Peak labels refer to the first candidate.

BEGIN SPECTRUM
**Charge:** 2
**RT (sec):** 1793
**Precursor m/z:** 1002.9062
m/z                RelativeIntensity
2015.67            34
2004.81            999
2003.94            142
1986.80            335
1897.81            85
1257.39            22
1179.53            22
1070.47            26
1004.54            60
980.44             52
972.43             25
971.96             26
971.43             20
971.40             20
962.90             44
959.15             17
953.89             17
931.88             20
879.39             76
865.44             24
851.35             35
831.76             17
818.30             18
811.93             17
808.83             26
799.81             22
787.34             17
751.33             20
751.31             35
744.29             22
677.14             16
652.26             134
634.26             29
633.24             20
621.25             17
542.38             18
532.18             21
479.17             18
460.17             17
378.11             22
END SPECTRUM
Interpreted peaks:
b5-NH3 633.24
y5-H2O 634.26
y5 652.26
y6 751.33
y14-H2O++ 799.81
y14++ 808.83
y8 879.39
y9 980.44
precursor 2004.81
Proposed sequence: QM[+15.9949]LC[+57.0215]TC[+57.0215]QSTGAVSC[+57.0215]EEK [very likely, 90%]
Modifications: oxidation on M2, carbamidomethylation on C4, carbamidomethylation on C6 and carbamidomethylation on C14
Chemical formula: C76H129N23O32S4
Theoretical neutral mass: 2003.8057 Da
Mass error: -3.9 ppm
Intensity explained: 53%
Protein match: Fibronectin (LOC100380696, A0ABM3D8R4)
Residues: 337-353
Measured neutral mass: 2003.798 Da

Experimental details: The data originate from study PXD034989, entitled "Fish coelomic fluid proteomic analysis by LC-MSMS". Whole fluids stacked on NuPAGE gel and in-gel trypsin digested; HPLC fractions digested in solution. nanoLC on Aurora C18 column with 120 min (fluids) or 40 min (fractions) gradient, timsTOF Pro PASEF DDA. Peptides were produced with trypsin as the protease. The mass spectrometer was timsTOF Pro.